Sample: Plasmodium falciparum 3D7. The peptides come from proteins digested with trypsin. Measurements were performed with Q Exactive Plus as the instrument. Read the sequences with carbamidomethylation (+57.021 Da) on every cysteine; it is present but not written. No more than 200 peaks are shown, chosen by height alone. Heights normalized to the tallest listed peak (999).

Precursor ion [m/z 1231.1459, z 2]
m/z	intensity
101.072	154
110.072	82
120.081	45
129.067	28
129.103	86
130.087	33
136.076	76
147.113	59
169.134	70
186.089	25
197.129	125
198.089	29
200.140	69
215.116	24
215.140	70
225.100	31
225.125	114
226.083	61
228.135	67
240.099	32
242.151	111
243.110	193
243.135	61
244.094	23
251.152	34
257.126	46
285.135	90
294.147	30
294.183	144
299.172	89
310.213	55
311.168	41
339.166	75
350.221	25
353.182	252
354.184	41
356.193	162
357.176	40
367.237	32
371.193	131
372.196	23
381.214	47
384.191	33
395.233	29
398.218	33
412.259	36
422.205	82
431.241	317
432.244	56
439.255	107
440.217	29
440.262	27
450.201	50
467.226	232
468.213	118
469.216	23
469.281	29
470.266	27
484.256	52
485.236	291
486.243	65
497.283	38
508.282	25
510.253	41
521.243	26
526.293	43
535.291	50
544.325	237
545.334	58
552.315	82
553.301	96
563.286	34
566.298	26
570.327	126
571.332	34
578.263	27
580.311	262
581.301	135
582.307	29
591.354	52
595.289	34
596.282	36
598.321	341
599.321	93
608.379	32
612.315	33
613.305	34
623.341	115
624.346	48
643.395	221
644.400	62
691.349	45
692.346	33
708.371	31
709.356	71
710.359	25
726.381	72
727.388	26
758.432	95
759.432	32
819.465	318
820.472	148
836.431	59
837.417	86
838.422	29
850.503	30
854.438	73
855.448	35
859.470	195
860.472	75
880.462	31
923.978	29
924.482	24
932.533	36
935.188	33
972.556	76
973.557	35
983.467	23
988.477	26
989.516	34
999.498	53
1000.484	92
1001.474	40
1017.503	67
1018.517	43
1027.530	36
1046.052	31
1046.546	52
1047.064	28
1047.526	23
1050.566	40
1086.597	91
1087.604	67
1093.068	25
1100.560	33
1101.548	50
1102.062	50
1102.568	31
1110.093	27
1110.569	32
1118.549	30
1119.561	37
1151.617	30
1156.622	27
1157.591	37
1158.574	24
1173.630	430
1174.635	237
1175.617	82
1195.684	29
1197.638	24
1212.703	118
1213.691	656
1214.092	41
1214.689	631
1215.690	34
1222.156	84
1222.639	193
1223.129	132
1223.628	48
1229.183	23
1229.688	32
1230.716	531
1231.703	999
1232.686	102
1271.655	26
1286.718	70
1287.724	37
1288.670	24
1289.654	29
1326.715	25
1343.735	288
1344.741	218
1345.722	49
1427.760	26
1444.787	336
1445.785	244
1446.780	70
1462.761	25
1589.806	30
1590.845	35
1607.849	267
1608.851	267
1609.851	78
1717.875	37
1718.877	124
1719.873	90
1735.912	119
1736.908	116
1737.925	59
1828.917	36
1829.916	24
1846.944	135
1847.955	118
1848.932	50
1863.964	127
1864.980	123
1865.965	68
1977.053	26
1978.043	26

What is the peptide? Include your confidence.
ELQNIQQYTGISNITDVLHFK (very high, 99%)

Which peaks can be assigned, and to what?
| m/z | ion |
|---|---|
| 101.07 | imm. Q |
| 110.07 | imm. H |
| 120.08 | imm. F |
| 129.10 | y1-18 |
| 130.09 | y1-17 |
| 136.08 | imm. Y |
| 147.11 | y1 |
| 200.14 | NI-28 internal |
| 215.12 | QN-28 internal |
| 215.14 | a2 |
| 225.13 | b2-18 |
| 228.14 | NI internal |
| 242.15 | LQ internal |
| 243.11 | QN internal |
| 243.14 | b2 |
| 251.15 | LH internal |
| 257.13 | QQ internal |
| 285.14 | HF internal |
| 294.18 | y2 |
| 350.22 | VLH internal |
| 353.18 | b3-18 |
| 354.18 | b3-18+i |
| 356.19 | LQN internal |
| 371.19 | b3 |
| 372.20 | b3+i |
| 398.22 | LHF internal |
| 431.24 | y3 |
| 432.24 | y3+i |
| 450.20 | QYTG internal |
| 467.23 | b4-18 |
| 468.21 | b4-17 |
| 469.22 | b4-17+i |
| 469.28 | LQNI internal |
| 484.26 | QNIQ internal |
| 485.24 | b4 |
| 486.24 | b4+i |
| 544.33 | y4 |
| 570.33 | a5 |
| 571.33 | a5+i |
| 580.31 | b5-18 |
| 598.32 | b5 |
| 599.32 | b5+i |
| 643.40 | y5 |
| 644.40 | y5+i |
| 708.37 | b6-18 |
| 709.36 | b6-17 |
| 710.36 | b6-17+i |
| 726.38 | b6 |
| 727.39 | b6+i |
| 836.43 | b7-18 |
| 837.42 | b7-17 |
| 838.42 | b7-17+i |
| 854.44 | b7 |
| 855.45 | b7+i |
| 859.47 | y7 |
| 860.47 | y7+i |
| 923.98 | y16-17^2 |
| 924.48 | y16-17^2+i |
| 972.56 | y8 |
| 973.56 | y8+i |
| 999.50 | b8-18 |
| 1000.48 | b8-17 |
| 1017.50 | b8 |
| 1046.05 | y18^2 |
| 1046.55 | y18^2+i |
| 1086.60 | y9 |
| 1087.60 | y9+i |
| 1118.55 | b9 |
| 1119.56 | b9+i |
| 1173.63 | y10 |
| 1174.64 | y10+i |
| 1222.64 | p-17^2 |
| 1286.72 | y11 |
| 1287.72 | y11+i |
| 1326.72 | y12-17 |
| 1343.74 | y12 |
| 1344.74 | y12+i |
| 1427.76 | y13-17 |
| 1444.79 | y13 |
| 1445.79 | y13+i |
| 1446.78 | y13+2i |
| 1607.85 | y14 |
| 1608.85 | y14+i |
| 1609.85 | y14+2i |
| 1718.88 | y15-17 |
| 1719.87 | y15-17+i |
| 1735.91 | y15 |
| 1736.91 | y15+i |
| 1737.93 | y15+2i |
| 1846.94 | y16-17 |
| 1847.96 | y16-17+i |
| 1863.96 | y16 |
| 1864.98 | y16+i |
| 1977.05 | y17 |
| 1978.04 | y17+i |

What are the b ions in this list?
b2, b3, b4, b5, b6, b7, b8 and b9.

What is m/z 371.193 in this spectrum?
The m/z 371.193 peak is b3, meaning the first 3 residues (ELQ), charge 1+.